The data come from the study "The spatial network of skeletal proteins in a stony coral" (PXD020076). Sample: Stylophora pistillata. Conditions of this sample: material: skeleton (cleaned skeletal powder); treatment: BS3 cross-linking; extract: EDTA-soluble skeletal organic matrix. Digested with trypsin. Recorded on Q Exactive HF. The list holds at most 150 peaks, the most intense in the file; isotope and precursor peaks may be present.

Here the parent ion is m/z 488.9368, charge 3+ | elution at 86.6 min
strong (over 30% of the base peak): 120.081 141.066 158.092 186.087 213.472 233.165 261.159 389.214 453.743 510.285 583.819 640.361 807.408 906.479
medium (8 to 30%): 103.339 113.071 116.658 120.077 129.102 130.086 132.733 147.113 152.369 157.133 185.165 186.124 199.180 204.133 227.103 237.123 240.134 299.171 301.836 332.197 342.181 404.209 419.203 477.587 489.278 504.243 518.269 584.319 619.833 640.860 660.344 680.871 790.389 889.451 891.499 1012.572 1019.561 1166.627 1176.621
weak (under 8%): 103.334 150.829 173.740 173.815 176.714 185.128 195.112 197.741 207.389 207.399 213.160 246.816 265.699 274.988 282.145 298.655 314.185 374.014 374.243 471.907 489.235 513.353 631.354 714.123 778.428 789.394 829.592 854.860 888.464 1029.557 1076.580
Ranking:
1. NALFIVFRDGQGK, 99%
Modifications: none; Molecular formula: C67H105N19O18; Calculated mass: 1463.7885 Da; Share of listed intensity explained: 72%; Bonds covered: 11 of 12; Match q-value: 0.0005; Protein: Signal peptide, CUB and EGF-like domain-containing protein 1 (Scube1, A0A2B4RTK8); Measured neutral mass: 1463.789 Da; Order not fixed by the main ion series: N1-A2
Peak labels: y1 at 147.113; y2 at 204.133; y3 at 332.197; y4 at 389.214; y4^2+ at 195.112; y5 at 504.243; y6 at 660.344; y7 at 807.408; y7^2+ at 404.209; y8 at 906.479; y8^2+ at 453.743; y9 at 1019.561; y9^2+ at 510.285; y10 at 1166.627; y10^2+ at 583.819; y11^2+ at 640.361; b2 at 186.087; b3 at 299.171; b9 at 1076.580; y1-H2O at 129.102; y1-NH3 at 130.086; y2-H2O at 186.124; y7-H2O at 789.394; y7-NH3 at 790.389; y8-H2O at 888.464; y8-NH3 at 889.451; y11-H2O^2+ at 631.354; b3-NH3 at 282.145; a2 at 158.092; AL-CO internal at 157.133; AL internal at 185.128; IV-CO internal at 185.165; IV internal at 213.160; LF-CO internal at 233.165; LF internal at 261.159; LFI internal at 374.243; FRD internal at 419.203; VFRD internal at 518.269; imm. F at 120.081; y10^2+ isotope at 584.319; y11^2+ isotope at 640.860